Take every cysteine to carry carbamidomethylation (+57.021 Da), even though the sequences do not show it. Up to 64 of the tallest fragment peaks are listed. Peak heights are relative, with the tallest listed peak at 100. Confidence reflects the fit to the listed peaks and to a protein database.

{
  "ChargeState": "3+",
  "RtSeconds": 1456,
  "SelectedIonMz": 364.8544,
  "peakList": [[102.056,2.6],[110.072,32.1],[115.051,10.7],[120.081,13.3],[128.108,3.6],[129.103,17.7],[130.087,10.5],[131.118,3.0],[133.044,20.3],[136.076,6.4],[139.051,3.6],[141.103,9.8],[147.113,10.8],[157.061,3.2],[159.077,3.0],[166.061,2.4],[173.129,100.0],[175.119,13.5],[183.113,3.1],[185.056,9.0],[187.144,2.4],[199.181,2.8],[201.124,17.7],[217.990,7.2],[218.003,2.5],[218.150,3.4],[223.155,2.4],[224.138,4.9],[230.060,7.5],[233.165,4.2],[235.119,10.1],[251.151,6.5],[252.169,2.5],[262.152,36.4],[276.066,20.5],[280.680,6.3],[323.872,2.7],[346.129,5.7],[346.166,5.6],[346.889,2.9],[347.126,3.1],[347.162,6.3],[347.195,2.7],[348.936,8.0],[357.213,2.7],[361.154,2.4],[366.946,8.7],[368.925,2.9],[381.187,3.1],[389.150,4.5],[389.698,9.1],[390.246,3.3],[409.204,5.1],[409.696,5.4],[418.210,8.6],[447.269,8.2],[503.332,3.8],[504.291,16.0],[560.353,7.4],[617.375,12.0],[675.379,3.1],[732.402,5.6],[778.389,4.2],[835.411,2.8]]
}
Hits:
- SLCDLK(+114.04)SR (0.99)
PTMs: a diglycine remnant of ubiquitin on K6
Calculated monoisotopic mass: 1091.5393 Da
Mass error: +1.9 ppm
Intensity explained: 40%
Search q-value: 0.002
Source protein: Hydroxymethylglutaryl-CoA synthase, cytoplasmic (HMGCS1, Q01581)
Location: 404-411
Termini: one end was not made by the enzyme
Stretches of unproven order: S1-L2
What each peak is: 133.044 imm(C(cam)), 173.129 a2, 175.119 y1, 183.113 b2-H2O, 201.124 b2, 262.152 y2, 361.154 b3, 389.150 int LCD, 504.291 y3, 617.375 y4, 732.402 y5

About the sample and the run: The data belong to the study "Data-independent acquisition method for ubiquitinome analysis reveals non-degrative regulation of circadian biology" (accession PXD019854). The sample material stems from Homo sapiens. Recorded for this sample: strain: U2OS; material: cells; treatment: MG132 (proteasome inhibitor); dose: 10 µM; time: 4 h; medium: DMEM with 10% fetal bovine serum; extract: diGly (K-ε-GG) antibody enrichment; fraction: pool P2. Proteins were digested with trypsin. Fragmentation by HCD; spectra measured on Q Exactive.